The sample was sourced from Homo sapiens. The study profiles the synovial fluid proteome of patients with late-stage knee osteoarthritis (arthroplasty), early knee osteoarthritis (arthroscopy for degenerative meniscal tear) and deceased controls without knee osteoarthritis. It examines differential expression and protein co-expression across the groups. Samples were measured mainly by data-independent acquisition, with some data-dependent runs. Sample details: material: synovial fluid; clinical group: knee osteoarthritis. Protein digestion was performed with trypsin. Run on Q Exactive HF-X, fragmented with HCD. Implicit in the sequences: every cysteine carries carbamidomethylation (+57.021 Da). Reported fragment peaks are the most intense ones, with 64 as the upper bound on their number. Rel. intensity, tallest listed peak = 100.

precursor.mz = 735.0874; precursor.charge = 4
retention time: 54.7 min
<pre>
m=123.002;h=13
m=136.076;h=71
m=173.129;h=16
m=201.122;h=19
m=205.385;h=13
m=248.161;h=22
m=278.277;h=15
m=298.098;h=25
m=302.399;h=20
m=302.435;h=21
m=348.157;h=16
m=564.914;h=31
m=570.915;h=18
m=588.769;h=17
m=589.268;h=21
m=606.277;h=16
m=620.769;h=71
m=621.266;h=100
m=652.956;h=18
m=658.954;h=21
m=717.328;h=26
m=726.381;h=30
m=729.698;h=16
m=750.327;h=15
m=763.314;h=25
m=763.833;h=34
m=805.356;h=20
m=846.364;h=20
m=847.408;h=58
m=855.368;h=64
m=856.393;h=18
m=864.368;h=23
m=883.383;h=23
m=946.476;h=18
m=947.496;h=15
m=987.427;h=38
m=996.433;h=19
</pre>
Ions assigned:
- 248.161: y2 +TK
- 606.277: y5 +NED
- 847.408: y7 +LQ
- 946.476: y8 +V
- 298.098: b2 +HC
- 763.314: b13(2+)
- 864.368: b15(2+) +TT
- 996.433: b17(2+) +YT
- 856.393: y15-H2O(2+)
- 855.368: b15-H2O(2+)
- 987.427: b17-H2O(2+)
- 136.076: imm. Y
First choice: HCHVTDHIHAGMETTYTVLQNEDTK
Certainty: highly likely, 90%
Modified residues: only the fixed ones | Molecular formula: C123H189N37O43S2 | Error: +0.8 ppm | Bond coverage: 7 of 24 | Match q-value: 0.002 | From protein: Ceruloplasmin (CP, P00450) | Taxon: Homo sapiens | Measured neutral mass: 2936.320 Da